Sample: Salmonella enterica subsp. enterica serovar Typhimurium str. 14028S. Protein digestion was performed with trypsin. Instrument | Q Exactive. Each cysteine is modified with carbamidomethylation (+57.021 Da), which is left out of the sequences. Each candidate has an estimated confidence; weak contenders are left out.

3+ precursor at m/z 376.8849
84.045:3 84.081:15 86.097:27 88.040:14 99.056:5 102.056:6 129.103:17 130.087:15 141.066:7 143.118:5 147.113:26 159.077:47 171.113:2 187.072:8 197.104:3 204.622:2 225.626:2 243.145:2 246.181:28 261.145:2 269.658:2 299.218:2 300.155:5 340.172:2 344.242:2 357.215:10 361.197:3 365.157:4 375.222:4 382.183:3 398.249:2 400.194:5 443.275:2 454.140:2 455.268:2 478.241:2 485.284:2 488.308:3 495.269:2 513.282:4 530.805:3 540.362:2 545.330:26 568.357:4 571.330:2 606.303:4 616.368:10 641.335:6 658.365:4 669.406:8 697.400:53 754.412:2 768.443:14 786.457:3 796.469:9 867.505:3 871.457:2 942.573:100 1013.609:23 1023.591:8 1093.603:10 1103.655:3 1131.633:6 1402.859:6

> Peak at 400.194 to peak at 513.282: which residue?
The peaks are 113.088 apart, matching leucine or isoleucine (L/I) with residue mass 113.084.

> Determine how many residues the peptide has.
The peptide is 11 residues long.

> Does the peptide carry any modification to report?
No, nothing to report.

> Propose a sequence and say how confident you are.
1. DAGRIAGLEVK | very strong, 99%

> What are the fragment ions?
942.57 = y9 | 159.08 = a2 | 246.18 = y2 | 86.10 = L/I immonium | 147.11 = y1 | 545.33 = y5 | 1013.61 = y10 | 129.10 = y1-H2O | 130.09 = y1-NH3 | 84.08 = K-NH3 immonium | 88.04 = a1 | 616.37 = y6 | 357.22 = y3-H2O | 187.07 = b2 | 641.34 = b7 | 102.06 = E immonium | 400.19 = b4 | 143.12 = internal-GL-CO | 300.16 = internal-GLE | 375.22 = y3 | 513.28 = b5 | 488.31 = y4 | 84.05 = E-H2O immonium | 382.18 = b4-H2O | 398.25 = internal-AGRI | 485.28 = a5 | 171.11 = internal-GL | 495.27 = b5-H2O | 443.28 = y8 2+

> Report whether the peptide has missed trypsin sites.
n = 1; after R4.

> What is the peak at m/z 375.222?
m/z 375.222 represents y3, namely the last 3 residues (EVK), charge 1+.

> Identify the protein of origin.
Chaperone protein DnaK (dnaK, Q56073, Salmonella typhimurium), residues 156 to 166; number of other genes with the same peptide: 3.

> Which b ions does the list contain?
b2, b4, b5 and b7.